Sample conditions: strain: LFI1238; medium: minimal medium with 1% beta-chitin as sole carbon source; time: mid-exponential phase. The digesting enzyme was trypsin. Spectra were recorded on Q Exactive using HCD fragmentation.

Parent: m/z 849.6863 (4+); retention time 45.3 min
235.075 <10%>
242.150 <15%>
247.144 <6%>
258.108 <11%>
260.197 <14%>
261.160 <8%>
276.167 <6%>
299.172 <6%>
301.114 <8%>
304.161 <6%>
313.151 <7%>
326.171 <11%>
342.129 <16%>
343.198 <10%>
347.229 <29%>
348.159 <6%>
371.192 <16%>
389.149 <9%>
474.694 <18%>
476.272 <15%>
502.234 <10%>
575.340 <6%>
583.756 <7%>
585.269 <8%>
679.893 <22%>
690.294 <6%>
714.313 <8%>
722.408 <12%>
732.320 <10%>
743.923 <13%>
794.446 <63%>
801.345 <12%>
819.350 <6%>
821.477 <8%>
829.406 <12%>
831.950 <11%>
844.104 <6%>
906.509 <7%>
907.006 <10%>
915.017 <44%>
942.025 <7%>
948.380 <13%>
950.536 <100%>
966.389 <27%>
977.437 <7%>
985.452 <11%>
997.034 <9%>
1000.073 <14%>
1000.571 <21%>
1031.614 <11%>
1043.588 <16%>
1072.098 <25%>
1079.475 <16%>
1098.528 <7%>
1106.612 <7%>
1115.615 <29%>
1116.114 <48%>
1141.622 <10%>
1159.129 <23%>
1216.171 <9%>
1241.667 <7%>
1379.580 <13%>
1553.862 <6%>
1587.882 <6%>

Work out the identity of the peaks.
{"y2 +IK": 260.197, "y3 +S": 347.229, "y4 +E": 476.272, "y5 +V": 575.340, "y6 +F": 722.408, "y7 +V": 821.477, "y9 +PI": 1031.614, "y12^2+ +GNR": 679.893, "y13^2+ +Q": 743.923, "y14 +T": 1587.882, "y14^2+": 794.446, "y16^2+ +QI": 915.017, "y17^2+ +A": 950.536, "y18^2+ +V": 1000.073, "y19^2+ +S": 1043.588, "y20^2+ +G": 1072.098, "y21^2+ +S": 1115.615, "y22^2+ +S": 1159.129, "b3 +IAG": 242.150, "b4 +E": 371.192, "b5 +M": 502.234, "b7 +TE": 732.320, "b8 +S": 819.350, "b9 +M(+15.99)": 966.389, "b10 +L": 1079.475, "y16-17^2+": 906.509, "y17-17^2+": 942.025, "y21-18^2+": 1106.612, "b6-18": 585.269, "b7-18": 714.313, "b8-18": 801.345, "b9-18": 948.380, "b14-18": 1379.580, "a4": 343.198, "int. SM(+15.99)": 235.075, "int. VF": 247.144, "int. AGE": 258.108, "int. VAQ": 299.172, "int. SM(+15.99)L": 348.159, "int. AGEM": 389.149, "y16-17^2+ 13C": 907.006, "y18^2+ 13C": 1000.571, "y21^2+ 13C": 1116.114}

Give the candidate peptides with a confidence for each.
IAGEMTESM(+15.99)LSSGSVAQITQGNRPIVFVESIK
Estimated confidence: 99%
Other candidates: none found

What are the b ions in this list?
b3, b4, b5, b7, b8, b9 and b10.

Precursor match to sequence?
The error is +1.4 ppm, given a calculated m/z of 849.6851.

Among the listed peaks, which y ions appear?
y2, y3, y4, y5, y6, y7, y9, y12, y13, y14, y16, y17, y18, y19, y20, y21 and y22.